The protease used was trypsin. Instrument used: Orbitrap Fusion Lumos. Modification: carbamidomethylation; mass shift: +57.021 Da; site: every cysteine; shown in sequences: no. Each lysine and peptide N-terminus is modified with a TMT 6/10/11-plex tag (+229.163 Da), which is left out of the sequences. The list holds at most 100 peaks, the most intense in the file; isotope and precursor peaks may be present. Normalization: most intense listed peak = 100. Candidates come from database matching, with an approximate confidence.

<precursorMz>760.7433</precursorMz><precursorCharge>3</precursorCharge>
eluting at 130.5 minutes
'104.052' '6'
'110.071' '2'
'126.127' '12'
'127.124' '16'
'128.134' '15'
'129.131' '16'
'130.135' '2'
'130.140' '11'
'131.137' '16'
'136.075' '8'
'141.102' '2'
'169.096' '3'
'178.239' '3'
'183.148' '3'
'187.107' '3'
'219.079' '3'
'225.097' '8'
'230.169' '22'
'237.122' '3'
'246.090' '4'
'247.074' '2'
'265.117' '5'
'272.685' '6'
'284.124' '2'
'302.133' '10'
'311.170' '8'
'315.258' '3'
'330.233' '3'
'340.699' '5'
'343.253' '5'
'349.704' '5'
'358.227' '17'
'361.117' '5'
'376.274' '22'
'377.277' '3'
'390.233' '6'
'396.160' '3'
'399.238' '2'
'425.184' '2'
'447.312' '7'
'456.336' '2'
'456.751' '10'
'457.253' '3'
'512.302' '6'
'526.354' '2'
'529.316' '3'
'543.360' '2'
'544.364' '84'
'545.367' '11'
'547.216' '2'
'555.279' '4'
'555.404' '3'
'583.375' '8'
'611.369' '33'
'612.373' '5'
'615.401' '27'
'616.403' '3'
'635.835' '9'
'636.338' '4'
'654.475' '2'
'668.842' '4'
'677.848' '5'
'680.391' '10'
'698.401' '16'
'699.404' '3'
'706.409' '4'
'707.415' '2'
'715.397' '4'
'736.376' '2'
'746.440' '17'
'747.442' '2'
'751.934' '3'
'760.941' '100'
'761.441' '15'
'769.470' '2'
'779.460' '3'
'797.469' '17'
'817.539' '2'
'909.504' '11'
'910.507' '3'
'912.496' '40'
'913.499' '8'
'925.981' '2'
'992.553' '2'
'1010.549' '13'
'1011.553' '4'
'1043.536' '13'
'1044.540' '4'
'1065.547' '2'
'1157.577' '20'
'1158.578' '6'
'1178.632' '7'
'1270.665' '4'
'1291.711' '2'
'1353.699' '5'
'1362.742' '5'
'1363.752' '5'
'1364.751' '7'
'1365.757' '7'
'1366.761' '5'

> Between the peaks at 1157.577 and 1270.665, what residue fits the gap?
A gap of 113.088 fits leucine or isoleucine (L/I), residue mass 113.084.

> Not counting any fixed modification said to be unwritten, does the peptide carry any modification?
No.

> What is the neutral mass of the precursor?
Neutral mass: 2279.208 Da; formula: (m/z − 1.00728) × 3.

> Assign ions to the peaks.
y1 +K = 376.274, y2 +A = 447.312, y3 +P = 544.364, y3^2 = 272.685, y4 +A = 615.401, y5 +M = 746.440, y6 +Y = 909.504, y7 +T = 1010.549, b2 +GA = 358.227, b4 +PG = 512.302, b5 +V = 611.369, b6 +S = 698.401, b7 +V = 797.469, b8 +D = 912.496, b9 +M = 1043.536, b10 +N = 1157.577, b11 +I = 1270.665, y3-H2O = 526.354, b6-H2O = 680.391, b7-H2O = 779.460, b12-H2O = 1353.699, a2 = 330.233, a5 = 583.375, a7 = 769.470, int AP-CO = 141.102, int AP = 169.096, int VS = 187.107, int DM-CO = 219.079, int TY-CO = 237.122, int MN = 246.090, int DM = 247.074, int TY = 265.117, int SVD-H2O = 284.124, int SVD = 302.133, int DMN = 361.117, int TYM = 396.160, int PGVSVD = 555.279, Imm-M = 104.052, Imm-Y = 136.075, intact tag = 230.169, reporter = 126.127, reporter = 127.124, reporter = 128.134, reporter = 129.131, reporter = 130.135, reporter = 130.140, reporter = 131.137, y1 M+1 = 377.277, y3 M+1 = 545.367, b5 M+1 = 612.373, y4 M+1 = 616.403, b6 M+1 = 699.404, y5 M+1 = 747.442, y6 M+1 = 910.507, b8 M+1 = 913.499, y7 M+1 = 1011.553, b9 M+1 = 1044.540, b10 M+1 = 1158.578

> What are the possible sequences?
{"GAPGVSVDMNITYMAPAK": "99%"}

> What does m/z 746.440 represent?
m/z 746.440 is identified as y5, representing the last 5 residues (MAPAK), charge 1+.